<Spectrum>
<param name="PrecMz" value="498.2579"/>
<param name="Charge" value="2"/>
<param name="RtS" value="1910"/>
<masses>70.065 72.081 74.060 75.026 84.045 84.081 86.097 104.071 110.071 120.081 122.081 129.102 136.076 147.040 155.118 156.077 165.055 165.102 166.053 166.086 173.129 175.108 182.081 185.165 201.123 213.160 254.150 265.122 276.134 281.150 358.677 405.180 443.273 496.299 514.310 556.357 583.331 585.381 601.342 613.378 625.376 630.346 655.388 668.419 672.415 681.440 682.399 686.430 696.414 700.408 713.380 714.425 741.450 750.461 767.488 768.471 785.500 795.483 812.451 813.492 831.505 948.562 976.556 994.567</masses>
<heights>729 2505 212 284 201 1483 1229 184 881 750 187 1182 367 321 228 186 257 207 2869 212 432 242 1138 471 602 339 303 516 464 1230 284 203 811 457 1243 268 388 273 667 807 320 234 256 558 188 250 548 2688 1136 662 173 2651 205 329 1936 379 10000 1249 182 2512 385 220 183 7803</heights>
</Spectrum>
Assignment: TTKELGTVM(ox)
Probability correct: 0.90
Modifications: oxidation on M9
Calculated monoisotopic mass: 994.5005 Da
Precursor mass error: +0.8 ppm
Matched intensity: 18%
Backbone bonds with an ion: 3 of 8
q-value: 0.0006
Source protein: Calmodulin-1 (CALM1, P0DP23)
Protein positions: 29-37
Protein's organism: Homo sapiens
Labelled peaks:
72.081: V immonium
74.060: a1+
84.045: E-H2O immonium
84.081: K-NH3 immonium
86.097: L/I immonium
166.053: y1+
175.108: a2+
201.123: y2-CH4SO+
265.122: y2+
405.180: y4-H2O+
630.346: b6+
713.380: b7-H2O+
812.451: b8-H2O+

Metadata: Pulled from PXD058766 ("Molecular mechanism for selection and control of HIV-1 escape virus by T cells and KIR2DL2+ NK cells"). Species listed for the study: Homo sapiens and Human immunodeficiency virus 1. Experimental condition: strain: CD4.221-C*12:02; material: B lymphoblastoid cells; treatment: HIV-1 NL4-3 PolV472A infection; genotype: virus Pol V472A mutant; time: 3 days post infection; extract: HLA class I peptides (W6/32 immunoprecipitation); fraction: odd fraction pool. These peptides were analyzed without prior protease digestion. Measured on Q Exactive HF.